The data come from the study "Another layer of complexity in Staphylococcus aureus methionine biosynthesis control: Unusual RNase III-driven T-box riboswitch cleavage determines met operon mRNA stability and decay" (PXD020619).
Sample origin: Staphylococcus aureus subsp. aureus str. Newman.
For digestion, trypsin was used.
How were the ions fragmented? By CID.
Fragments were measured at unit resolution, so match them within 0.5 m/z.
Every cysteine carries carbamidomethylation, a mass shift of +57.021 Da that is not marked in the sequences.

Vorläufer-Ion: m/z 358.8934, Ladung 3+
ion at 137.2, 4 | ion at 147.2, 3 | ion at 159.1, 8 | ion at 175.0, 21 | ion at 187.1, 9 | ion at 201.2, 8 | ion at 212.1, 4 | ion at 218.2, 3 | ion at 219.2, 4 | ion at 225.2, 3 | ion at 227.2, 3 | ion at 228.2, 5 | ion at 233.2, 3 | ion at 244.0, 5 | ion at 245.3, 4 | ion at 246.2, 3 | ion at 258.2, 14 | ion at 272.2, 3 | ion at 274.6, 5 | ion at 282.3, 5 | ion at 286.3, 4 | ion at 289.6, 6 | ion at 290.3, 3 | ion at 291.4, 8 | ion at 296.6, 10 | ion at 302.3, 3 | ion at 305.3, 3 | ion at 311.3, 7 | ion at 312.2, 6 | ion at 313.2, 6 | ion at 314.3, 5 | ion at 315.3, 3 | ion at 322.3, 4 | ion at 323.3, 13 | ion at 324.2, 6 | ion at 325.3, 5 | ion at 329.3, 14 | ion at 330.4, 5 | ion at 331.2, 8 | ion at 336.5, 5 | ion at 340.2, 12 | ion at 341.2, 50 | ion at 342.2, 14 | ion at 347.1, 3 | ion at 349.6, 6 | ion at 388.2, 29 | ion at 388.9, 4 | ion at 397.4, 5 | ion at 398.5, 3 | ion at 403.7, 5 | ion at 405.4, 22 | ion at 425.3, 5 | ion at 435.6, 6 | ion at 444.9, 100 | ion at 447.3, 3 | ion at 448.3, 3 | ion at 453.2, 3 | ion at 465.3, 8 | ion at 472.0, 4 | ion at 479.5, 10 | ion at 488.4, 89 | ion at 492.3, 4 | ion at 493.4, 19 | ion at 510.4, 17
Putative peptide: VSLGGILIHR[+10.0083] (confidence 0.99)
Mods: a heavy SILAC label on R10
Formula: C42[13C]6H85N11[15N]4O12
Calculated mass: 1073.6585 Da
Matched intensity: 38%
Bonds covered: 3 of 9
From protein: Putative ABC transporter ATP-binding protein SAV2684 (SAV2684, Q99QV7)
Position in protein: 154-163
Organism: Staphylococcus aureus
Neutral mass: 1073.658 Da
Order not shown by the fragments: G4-R10
Assignments:
- b2, 187.1
- a4, 329.3
- y7^2, 388.2
- y8^2, 444.9
- y9-H2O^2, 479.5
- y9^2, 488.4